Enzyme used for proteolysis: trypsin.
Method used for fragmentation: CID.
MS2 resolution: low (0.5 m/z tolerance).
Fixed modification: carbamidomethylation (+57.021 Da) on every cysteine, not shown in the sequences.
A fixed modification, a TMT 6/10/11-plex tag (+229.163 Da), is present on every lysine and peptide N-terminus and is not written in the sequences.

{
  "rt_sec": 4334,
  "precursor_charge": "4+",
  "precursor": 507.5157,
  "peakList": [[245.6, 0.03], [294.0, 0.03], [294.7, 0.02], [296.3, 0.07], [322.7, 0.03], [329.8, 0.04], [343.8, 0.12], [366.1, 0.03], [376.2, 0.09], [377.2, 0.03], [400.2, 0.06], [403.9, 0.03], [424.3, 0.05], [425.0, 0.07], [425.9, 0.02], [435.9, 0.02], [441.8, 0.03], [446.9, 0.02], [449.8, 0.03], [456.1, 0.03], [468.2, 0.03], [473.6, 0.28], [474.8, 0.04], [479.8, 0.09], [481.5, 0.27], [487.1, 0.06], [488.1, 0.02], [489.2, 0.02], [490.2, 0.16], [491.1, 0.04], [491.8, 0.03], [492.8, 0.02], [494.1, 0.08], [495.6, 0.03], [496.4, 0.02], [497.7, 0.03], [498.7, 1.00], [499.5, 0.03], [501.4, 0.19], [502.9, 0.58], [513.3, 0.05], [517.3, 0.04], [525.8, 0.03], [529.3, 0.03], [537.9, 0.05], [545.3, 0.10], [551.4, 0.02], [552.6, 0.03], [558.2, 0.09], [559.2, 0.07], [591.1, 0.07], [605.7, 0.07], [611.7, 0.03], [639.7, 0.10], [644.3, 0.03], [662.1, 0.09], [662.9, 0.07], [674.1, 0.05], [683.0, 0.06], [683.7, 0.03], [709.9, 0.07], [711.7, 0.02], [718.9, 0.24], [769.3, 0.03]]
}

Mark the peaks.
376.2 y(1)
490.2 y(2)
343.8 b(4)(2+)
639.7 b(9)(2+)
718.9 b(11)(2+)
662.1 y(4) or y(10)-H2O(2+)
502.9 parent-H2O(4+)
377.2 y(1)+i
491.1 y(2)+i

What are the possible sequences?
GHYVLCDFGSATNK
P(correct): 0.99
Not ruled out: none in contention

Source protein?
AP2-associated protein kinase 1 (Aak1, Q3UHJ0), residues 188 to 201.

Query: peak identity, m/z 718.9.
What appears at m/z 718.9 is b(11)(2+), namely the first 11 residues (GHYVLCDFGSA), charge 2+.

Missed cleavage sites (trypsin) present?
Count: 0.

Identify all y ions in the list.
y1 and y2.